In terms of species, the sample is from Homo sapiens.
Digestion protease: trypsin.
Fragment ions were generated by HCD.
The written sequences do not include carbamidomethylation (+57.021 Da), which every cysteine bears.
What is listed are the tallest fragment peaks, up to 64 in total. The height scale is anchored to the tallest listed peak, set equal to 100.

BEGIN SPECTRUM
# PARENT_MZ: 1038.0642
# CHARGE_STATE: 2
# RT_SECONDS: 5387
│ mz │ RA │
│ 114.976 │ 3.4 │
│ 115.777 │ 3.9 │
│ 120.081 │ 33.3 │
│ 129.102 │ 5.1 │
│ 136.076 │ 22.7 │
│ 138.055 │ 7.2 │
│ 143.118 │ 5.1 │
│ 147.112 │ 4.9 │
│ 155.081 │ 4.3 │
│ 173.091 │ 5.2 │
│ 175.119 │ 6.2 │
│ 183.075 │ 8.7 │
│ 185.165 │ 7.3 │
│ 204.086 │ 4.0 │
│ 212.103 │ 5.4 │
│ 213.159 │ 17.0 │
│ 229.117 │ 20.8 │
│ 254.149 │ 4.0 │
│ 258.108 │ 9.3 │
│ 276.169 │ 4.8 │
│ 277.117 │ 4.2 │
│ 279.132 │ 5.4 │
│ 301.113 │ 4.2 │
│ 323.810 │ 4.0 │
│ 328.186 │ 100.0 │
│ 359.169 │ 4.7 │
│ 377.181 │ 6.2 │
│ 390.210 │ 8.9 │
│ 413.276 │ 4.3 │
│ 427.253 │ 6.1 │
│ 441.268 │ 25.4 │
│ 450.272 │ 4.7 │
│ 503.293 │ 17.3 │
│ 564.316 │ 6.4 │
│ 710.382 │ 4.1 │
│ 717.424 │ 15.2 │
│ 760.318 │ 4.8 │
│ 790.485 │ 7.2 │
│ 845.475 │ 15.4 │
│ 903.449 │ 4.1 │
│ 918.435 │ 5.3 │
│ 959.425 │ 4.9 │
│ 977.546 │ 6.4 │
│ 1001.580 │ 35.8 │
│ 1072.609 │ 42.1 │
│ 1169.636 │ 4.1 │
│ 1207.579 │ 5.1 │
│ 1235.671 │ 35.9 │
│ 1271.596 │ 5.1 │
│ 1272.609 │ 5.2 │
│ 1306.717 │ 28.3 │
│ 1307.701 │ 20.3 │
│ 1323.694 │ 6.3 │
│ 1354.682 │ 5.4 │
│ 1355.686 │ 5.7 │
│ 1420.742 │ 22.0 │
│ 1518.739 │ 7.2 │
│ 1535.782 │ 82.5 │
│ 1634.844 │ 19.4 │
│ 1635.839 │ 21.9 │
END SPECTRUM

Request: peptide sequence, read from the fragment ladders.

At charge 2+, a precursor m/z of 1038.0642 gives a neutral mass of 2074.114 Da.

The y series goes from the C-terminus, and its starting value is water plus a proton (19.018):
y1 175.119: +156.101 = R
y2 276.169: +101.050 = T
y3 390.210: +114.041 = N
y4 503.293: +113.083 = L/I
y6 717.424: +214.131 = tentatively L/I + T, order unknown
y7 845.475: +128.051 = Q
y? 1001.580: +156.105 = tentatively R, or G + V, order unknown
y? 1072.609: +71.029 = A
y? 1235.671: +163.062 = Y
y? 1306.717: +71.046 = A
y? 1420.742: +114.025 = N
y? 1535.782: +115.040 = a gap consistent with D
y? 1634.844: +99.062 = V
MH+ minus the last y ion: 440.28 = a gap, left open

Start at 1.007 (a proton) and follow the b series from the N-terminus:
b2 229.117: +228.110 = tentatively D + L/I, or E + V, or M + P, order unknown
b3 328.186: +99.069 = V
b4 441.268: +113.082 = L/I

These singly charged ions give only part of the sequence: <gap 228.110>VLV<gap 115.040>NAYA<gap 156.105>Q<gap 214.131>LNTR. L = Leu or Ile.

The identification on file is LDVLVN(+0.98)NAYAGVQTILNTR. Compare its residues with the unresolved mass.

LD accounts for the 228.110 gap (calc. 228.111).
N(+0.98) accounts for the 115.040 gap (calc. 115.027).
GV accounts for the 156.105 gap (calc. 156.090).
TI accounts for the 214.131 gap (calc. 214.132).
Peptide mass: 2074.106 Da (calculated).

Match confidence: 95%
Assigned peaks:
y1 175.119
y2 276.169
y3 390.210
y4 503.293
y6 717.424
y7 845.475
y9 1001.580
y10 1072.609
y11 1235.671
y12 1306.717
y13 1420.742
y14 1535.782
y15 1634.844
b2 229.117
b3 328.186
b4 441.268
y14-NH3 1518.739
a4 413.276
internal VL-CO 185.165
internal VL 213.159
internal N(+0.98)NA 301.113
internal DVLV 427.253
immonium Y 136.076
y15 13C 1635.839